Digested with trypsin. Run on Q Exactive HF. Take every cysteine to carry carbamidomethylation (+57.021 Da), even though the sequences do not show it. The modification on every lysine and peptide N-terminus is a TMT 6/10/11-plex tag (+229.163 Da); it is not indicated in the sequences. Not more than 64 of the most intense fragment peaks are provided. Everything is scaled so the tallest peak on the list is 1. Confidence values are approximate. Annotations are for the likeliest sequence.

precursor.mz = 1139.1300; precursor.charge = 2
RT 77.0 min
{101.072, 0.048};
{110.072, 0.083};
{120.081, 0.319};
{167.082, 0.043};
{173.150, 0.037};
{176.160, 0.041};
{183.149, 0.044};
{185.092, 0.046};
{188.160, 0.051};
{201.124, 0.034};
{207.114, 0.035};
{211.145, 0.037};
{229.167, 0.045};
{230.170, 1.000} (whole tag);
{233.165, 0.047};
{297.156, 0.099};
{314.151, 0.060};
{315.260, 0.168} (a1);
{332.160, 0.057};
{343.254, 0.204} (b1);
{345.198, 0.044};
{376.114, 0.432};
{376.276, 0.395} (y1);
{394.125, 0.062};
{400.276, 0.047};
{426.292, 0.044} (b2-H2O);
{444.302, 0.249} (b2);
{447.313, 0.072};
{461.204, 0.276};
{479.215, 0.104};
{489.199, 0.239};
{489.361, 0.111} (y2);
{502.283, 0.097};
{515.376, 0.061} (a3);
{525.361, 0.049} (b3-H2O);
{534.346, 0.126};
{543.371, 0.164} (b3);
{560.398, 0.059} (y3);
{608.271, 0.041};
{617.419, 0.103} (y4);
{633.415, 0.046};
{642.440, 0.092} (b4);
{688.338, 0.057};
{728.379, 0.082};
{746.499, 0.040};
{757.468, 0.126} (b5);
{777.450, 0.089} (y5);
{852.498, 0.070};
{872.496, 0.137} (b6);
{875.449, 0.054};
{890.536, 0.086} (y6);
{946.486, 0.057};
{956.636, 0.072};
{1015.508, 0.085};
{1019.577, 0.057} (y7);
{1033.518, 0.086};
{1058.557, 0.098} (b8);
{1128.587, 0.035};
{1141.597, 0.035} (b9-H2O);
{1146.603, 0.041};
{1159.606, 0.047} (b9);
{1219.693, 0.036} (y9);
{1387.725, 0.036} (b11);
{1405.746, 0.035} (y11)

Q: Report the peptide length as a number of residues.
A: Length: 17 residues.

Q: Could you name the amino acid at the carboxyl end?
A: The residue is lysine (K).

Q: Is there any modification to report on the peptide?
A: No reportable modification.

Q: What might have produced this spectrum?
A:
* ITVVDDADTVELCGALK	0.99

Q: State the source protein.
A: Glycerol-3-phosphate dehydrogenase 1-like protein (Gpd1l, Q3ULJ0), residues 190 to 206.

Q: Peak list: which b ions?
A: b1, b2, b3, b4, b5, b6, b8, b9 and b11.

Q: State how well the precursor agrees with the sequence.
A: The calculated m/z equals 1139.1242; accordingly, the error equals +5.0 ppm.

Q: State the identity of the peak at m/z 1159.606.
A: The ion b9 gives the peak at m/z 1159.606; it corresponds to the first 9 residues (ITVVDDADT), charge 1+.